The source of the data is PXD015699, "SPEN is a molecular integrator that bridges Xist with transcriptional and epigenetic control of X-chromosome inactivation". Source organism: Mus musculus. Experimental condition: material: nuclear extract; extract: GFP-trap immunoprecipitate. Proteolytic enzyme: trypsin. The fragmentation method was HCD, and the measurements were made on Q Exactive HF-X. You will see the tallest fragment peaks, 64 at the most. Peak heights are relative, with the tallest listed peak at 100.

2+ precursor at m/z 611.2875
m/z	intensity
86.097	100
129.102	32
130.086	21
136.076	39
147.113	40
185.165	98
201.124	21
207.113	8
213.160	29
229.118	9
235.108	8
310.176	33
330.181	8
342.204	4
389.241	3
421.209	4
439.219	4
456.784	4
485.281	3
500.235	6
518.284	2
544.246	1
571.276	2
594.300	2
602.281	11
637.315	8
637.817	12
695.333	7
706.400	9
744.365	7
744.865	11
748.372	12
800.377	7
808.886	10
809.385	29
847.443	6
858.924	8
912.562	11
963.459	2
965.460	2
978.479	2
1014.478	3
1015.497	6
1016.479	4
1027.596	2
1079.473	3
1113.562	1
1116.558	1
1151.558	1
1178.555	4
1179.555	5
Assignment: QDMVTEELEK
Estimated confidence: almost certain
Chemical formula: C50H84N12O21S
Theoretical neutral mass: 1220.5595 Da
Mass error: +0.8 ppm
Share of listed intensity explained: 34%
Bonds covered: 6 of 9
Protein: Pre-mRNA cleavage complex 2 protein Pcf11 (Pcf11, G3X9Z4)
Measured neutral mass: 1220.560 Da
Peaks accounted for: 86.097: imm L/I, 129.102: y(1)-H2O, 130.086: y(1)-NH3, 147.113: y(1), 389.241: y(3), 518.284: y(4), 602.281: prec-H2O++, 748.372: y(6), 847.443: y(7), 978.479: y(8)